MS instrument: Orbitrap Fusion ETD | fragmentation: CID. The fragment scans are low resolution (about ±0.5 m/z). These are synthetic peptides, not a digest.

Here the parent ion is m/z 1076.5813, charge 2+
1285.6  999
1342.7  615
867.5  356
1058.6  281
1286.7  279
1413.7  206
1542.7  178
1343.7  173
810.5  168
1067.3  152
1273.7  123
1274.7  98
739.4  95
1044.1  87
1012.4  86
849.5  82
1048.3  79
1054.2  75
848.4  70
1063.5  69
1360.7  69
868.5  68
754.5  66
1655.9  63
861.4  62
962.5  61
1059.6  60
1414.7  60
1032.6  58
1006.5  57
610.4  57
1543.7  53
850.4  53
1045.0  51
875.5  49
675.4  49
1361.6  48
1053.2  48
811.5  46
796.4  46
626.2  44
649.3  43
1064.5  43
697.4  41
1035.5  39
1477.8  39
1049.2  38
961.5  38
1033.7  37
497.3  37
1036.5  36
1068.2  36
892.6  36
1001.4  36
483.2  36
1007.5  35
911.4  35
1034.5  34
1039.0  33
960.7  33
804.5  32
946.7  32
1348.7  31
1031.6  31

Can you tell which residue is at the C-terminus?
Lysine, i.e. K.

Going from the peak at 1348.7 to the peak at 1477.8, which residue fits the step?
The residue mass of glutamate (E) is 129.0, which matches the gap of 129.1.

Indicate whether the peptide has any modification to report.
No, none.

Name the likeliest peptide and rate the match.
AALLQIEAGPPESAESTNILK (0.99)

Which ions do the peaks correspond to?
497.3: b5, 610.4: b6, 675.4: y6, 739.4: b7, 804.5: y7, 810.5: b8, 811.5: b8 13C, 849.5: b9-H2O, 867.5: b9, 868.5: b9 13C, 875.5: y8, 892.6: y17^2, 962.5: y9, 1067.3: precursor-H2O^2, 1285.6: y12, 1286.7: y12 13C, 1342.7: y13, 1343.7: y13 13C, 1348.7: b14, 1413.7: y14, 1414.7: y14 13C, 1477.8: b15, 1542.7: y15, 1543.7: y15 13C, 1655.9: y16